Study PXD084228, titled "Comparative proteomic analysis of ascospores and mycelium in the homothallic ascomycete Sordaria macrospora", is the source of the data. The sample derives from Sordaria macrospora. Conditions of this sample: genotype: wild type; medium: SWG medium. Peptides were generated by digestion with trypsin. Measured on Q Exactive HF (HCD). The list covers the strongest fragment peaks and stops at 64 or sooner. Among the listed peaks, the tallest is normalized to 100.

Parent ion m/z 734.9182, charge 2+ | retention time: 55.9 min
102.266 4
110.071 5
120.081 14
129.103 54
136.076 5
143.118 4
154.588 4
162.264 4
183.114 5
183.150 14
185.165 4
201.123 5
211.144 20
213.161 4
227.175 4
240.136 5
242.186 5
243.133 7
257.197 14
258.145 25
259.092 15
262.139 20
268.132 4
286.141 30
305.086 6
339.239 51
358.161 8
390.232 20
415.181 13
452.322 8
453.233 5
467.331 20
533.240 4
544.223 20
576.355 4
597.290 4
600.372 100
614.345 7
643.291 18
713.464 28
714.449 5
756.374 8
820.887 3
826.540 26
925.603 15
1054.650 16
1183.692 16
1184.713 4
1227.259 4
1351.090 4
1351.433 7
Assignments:
  262.139 y2+ +KD
  390.232 y3+ +K
  600.372 y5+ +PL
  826.540 y7+ +LL
  925.603 y8+ +V
  1054.650 y9+ +E
  1183.692 y10+ +E
  286.141 b3+ +DGI
  415.181 b4+ +E
  544.223 b5+ +E
  643.291 b6+ +V
  756.374 b7+ +L
  268.132 b3-H2O+
  258.145 a3+
  183.150 internal LP-CO
  185.165 internal VL-CO
  211.144 internal LP
  213.161 internal VL
  227.175 internal LL
  242.186 internal LK
  243.133 internal IE
  257.197 internal KK
  259.092 internal EE
  339.239 internal PLK
  358.161 internal EEV
  452.322 internal LPLK
  467.331 internal PLKK
Candidates:
1. DGIEEVLLPLKKD	secure
Formula: C66H113N15O22
Theoretical neutral mass: 1467.8185 Da
Bonds covered: 8 of 12
Protein match: Proteasome subunit beta type-6 (SMACR_04232, A0A8S8ZPC5)
Species: Sordaria macrospora
Measured neutral mass: 1467.822 Da
Residues whose order the peaks leave open: D1-I3, P9-L10, K12-D13